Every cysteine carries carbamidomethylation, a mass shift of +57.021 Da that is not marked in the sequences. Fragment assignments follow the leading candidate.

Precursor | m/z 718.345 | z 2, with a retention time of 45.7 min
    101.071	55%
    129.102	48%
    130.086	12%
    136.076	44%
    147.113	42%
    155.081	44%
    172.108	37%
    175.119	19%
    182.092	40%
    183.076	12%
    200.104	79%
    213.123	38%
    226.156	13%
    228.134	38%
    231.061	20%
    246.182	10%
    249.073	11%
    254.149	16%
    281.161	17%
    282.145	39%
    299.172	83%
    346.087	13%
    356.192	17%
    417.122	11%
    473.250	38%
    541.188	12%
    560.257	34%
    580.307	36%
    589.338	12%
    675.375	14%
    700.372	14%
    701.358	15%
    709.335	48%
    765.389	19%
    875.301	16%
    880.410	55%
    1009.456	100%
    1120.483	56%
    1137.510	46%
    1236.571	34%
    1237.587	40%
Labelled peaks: 101.071 is a1; 129.102 is y1-H2O; 130.086 is y1-NH3; 136.076 is imm Y; 147.113 is y1; 172.108 is a2; 182.092 is b2-H2O; 183.076 is b2-NH3; 200.104 is b2; 228.134 is internal-VQ; 246.182 is y2; 281.161 is b3-H2O; 282.145 is b3-NH3; 299.172 is b3; 560.257 is y10-H2O(2+); 580.307 is y5; 709.335 is prec-H2O(2+); 765.389 is y7; 880.410 is y8; 1009.456 is y9; 1120.483 is y10-NH3; 1137.510 is y10; 1236.571 is y11
ID: QAVQEDNAGNYVK (0.99)
Modifications: none; Molecular formula: C60H94N18O23; Theoretical neutral mass: 1434.6739 Da; Order not shown by the fragments: Q1-A2, N7-A8, G9-Y11

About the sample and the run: Digestion was done with trypsin. The measurements were made on Q Exactive.